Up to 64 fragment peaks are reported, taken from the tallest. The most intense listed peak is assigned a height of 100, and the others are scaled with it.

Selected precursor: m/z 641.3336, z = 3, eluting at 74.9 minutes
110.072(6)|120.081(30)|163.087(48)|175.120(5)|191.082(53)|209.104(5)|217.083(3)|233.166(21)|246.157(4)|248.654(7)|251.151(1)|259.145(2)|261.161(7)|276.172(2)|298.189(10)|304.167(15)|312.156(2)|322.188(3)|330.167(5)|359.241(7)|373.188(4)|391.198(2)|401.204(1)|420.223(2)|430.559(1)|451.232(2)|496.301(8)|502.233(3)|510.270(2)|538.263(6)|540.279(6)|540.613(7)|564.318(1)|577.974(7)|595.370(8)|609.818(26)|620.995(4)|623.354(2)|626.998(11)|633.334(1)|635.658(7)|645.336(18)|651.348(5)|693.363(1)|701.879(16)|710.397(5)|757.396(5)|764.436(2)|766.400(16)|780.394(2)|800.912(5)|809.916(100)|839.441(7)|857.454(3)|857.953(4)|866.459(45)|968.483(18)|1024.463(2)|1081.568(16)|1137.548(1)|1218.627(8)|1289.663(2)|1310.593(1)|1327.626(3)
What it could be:
- [+43.0058]-FLSELAHLEEDVHLAR (confident, 99%)
PTMs: carbamylation on the N-terminus | Elemental formula: C85H132N24O27 | Error: +5.0 ppm | Bonds covered: 15 of 15
Marked peaks: 809.916 -> y14++ | 191.082 -> b1 | 163.087 -> a1 | 866.459 -> y15++ | 120.081 -> immonium F | 609.818 -> y10++ | 968.483 -> y8 | 645.336 -> y11++ | 701.879 -> y12++ | 1081.568 -> y9 | 766.400 -> y13++ | 304.167 -> b2 | 298.189 -> y5++ | 496.301 -> y4 | 595.370 -> y5 | 1218.627 -> y10 | 635.658 -> prec-NH3+++ | 839.441 -> y7 | 248.654 -> y4++ | 540.613 -> y14+++ isotope | 577.974 -> y15+++ | 359.241 -> y3 | 540.279 -> y14+++ | 110.072 -> immonium H | 330.167 -> LSE internal | 800.912 -> y14-H2O++ | 710.397 -> y6 | 757.396 -> y13-H2O++ | 209.104 -> AH internal | 175.120 -> y1 | 857.953 -> y15-H2O++ isotope | 246.157 -> y2 | 373.188 -> b3-H2O | 322.188 -> LAH internal | 857.454 -> y15-H2O++ | 217.083 -> SE internal | 1327.626 -> b11 | 502.233 -> b4-H2O | 391.198 -> b3 | 1289.663 -> y11 | 420.223 -> y7++ | 451.232 -> ELAH internal | 312.156 -> LSE-H2O internal | 276.172 -> a2 | 251.151 -> HL internal | 401.204 -> SELA internal

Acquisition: The biological source of the sample is Homo sapiens. Sample details: clinical group: histologically normal; time: adult; material: heart; extract: basic reversed-phase peptide fractionation; method: basic reversed-phase fractionation, LTQ Orbitrap Velos; fraction: 26. Digestion: trypsin. How were the ions fragmented? By HCD.